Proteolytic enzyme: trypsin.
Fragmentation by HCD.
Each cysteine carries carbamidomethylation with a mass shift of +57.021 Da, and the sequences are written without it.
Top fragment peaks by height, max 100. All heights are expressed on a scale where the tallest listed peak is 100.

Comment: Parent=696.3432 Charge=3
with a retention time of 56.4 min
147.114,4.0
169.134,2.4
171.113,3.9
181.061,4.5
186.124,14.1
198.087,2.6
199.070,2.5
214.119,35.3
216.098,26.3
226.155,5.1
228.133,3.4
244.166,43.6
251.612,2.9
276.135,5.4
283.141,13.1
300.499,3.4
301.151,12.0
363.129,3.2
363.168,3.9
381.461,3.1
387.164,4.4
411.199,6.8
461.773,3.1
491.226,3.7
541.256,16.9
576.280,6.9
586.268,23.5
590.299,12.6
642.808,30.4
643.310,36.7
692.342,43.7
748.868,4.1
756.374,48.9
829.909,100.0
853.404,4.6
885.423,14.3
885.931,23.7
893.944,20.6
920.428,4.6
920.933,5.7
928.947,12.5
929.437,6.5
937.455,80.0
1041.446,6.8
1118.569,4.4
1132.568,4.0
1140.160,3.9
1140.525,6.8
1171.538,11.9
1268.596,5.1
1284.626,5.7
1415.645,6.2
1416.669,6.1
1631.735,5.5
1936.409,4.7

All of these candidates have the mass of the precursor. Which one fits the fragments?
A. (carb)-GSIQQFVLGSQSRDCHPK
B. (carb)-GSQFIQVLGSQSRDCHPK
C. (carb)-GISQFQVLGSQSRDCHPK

The answer is C.

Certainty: very strong
Interpreted peaks: y1 (147.114), LG internal (171.113), a2 (186.124), SQ-18 internal (198.087), b2 (214.119), SQ internal (216.098), y2-18 (226.155), QV internal (228.133), y2 (244.166), QF internal (276.135), b3-18 (283.141), b3 (301.151), SQF internal (363.168), b4-18 (411.199), SQFQ internal (491.226), y4 (541.256), b5 (576.280), y10^2 (586.268), y11^2 (642.808), y11^2 M+1 (643.310), y12^2 (692.342), y13^2 (756.374), y14^2 (829.909), y15-17^2 (885.423), y15-17^2 M+1 (885.931), y15^2 (893.944), y16-17^2 (928.947), y16^2 (937.455), y10 (1171.538), y11 (1284.626)